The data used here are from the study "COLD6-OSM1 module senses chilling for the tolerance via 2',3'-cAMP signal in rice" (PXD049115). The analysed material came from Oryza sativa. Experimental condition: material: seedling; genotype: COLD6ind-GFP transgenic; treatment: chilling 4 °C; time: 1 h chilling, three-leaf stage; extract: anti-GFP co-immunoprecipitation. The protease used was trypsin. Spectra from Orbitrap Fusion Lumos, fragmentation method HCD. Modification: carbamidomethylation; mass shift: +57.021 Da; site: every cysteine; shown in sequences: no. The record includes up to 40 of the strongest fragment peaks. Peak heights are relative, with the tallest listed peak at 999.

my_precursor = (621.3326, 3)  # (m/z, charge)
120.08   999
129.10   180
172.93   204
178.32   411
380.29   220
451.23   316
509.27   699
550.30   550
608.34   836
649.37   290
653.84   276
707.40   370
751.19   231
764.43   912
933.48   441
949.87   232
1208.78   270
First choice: IAEHVVGTGSFGVVYQAK
Reliability: 90%
Formula: C85H132N22O25
Theoretical neutral mass: 1860.9734 Da
Precursor mass error: +1.4 ppm
Explained intensity: 75%
Backbone bonds with an ion: 7 of 17
From protein: non-specific serine/threonine protein kinase (Os03g0841800, Q0DLX0)
Location: 87-104
Neutral mass: 1860.976 Da
Cleavage: one end was not made by the enzyme
Order taken from the database: I1-H4, G7-F11, Y15-K18
Assigned peaks:
mz,ion
120.08,F immonium
129.10,y1-H2O+
451.23,b4+
509.27,y4+
550.30,b5+
608.34,y5+
649.37,b6+
707.40,y6+
764.43,y7+
933.48,b10-H2O+